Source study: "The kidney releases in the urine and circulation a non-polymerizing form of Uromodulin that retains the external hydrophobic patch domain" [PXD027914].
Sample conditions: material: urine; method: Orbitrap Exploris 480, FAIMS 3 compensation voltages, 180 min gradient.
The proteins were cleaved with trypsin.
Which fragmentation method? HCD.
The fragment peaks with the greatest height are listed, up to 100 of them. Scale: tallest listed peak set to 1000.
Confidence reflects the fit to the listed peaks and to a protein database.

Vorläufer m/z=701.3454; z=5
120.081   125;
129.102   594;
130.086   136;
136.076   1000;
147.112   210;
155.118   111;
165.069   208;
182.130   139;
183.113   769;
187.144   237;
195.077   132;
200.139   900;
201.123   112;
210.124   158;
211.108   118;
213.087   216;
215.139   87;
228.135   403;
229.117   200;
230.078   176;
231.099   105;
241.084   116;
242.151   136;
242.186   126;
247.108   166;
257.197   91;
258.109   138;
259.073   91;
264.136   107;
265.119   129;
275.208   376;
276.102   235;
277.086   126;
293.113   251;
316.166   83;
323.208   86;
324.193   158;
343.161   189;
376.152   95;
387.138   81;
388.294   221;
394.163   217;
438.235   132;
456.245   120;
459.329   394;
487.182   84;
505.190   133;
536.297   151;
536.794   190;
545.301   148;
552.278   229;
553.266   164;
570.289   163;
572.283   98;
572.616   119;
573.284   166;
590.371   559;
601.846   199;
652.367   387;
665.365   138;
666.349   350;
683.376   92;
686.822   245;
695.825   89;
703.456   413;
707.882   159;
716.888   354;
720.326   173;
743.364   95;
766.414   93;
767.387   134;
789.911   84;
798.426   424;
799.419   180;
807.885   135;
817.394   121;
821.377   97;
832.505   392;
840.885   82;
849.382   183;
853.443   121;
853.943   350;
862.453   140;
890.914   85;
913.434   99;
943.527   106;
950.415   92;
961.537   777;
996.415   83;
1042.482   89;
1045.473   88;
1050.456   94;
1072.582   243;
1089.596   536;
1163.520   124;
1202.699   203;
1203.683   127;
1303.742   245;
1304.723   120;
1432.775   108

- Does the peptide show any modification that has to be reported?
  Yes, it carries oxidation on M8 and oxidation on M15.

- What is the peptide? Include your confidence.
  QVLDNLTM[+15.9949]EKSDLEM[+15.9949]QYETLQEELMALKK, probability 99%

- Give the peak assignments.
  147.112,y1
275.208,y2
388.294,y3
459.329,y4
590.371,y5
703.456,y6
832.505,y7
961.537,y8
1089.596,y9
545.301,y9^2+
1202.699,y10
601.846,y10^2+
1303.742,y11
652.367,y11^2+
1432.775,y12
716.888,y12^2+
798.426,y13^2+
862.453,y14^2+
743.364,y18^3+
228.135,b2
456.245,b4
570.289,b5
683.376,b6
695.825,b12^2+
129.102,y1-H2O
130.086,y1-NH3
257.197,y2-H2O
943.527,y8-H2O
1072.582,y9-NH3
536.297,y9-H2O^2+
536.794,y9-NH3^2+
707.882,y12-H2O^2+
789.911,y13-NH3^2+
853.443,y14-H2O^2+
853.943,y14-NH3^2+
210.124,b2-H2O
211.108,b2-NH3
323.208,b3-H2O
324.193,b3-NH3
438.235,b4-H2O
552.278,b5-H2O
553.266,b5-NH3
665.365,b6-H2O
666.349,b6-NH3
766.414,b7-H2O
767.387,b7-NH3
913.434,b8-H2O
1042.482,b9-H2O
686.822,b12-H2O^2+
807.885,b14-H2O^2+
200.139,a2
187.144,internal LT-CO
201.123,internal LD-CO
213.087,internal ET-H2O
215.139,internal LT
229.117,internal LD
230.078,internal DN
231.099,internal ET
242.151,internal LQ
242.186,internal LK
258.109,internal QE
259.073,internal M[+15.9949]E-H2O
265.119,internal YE-CO
276.102,internal M[+15.9949]Q
277.086,internal M[+15.9949]E
293.113,internal YE
343.161,internal LDN
376.152,internal YET-H2O
394.163,internal YET
136.076,immonium Y

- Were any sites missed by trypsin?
  n = 2; after K10 and K28.

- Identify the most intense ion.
  The peak at m/z 136.076 is assigned to immonium Y, which represents the immonium ion of tyrosine.

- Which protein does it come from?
  Keratin, type I cytoskeletal 9 (KRT9, P35527), residues 262 to 290.

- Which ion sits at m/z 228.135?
  The peak at m/z 228.135 is assigned to b2, which represents the first 2 residues (QV), charge 1+.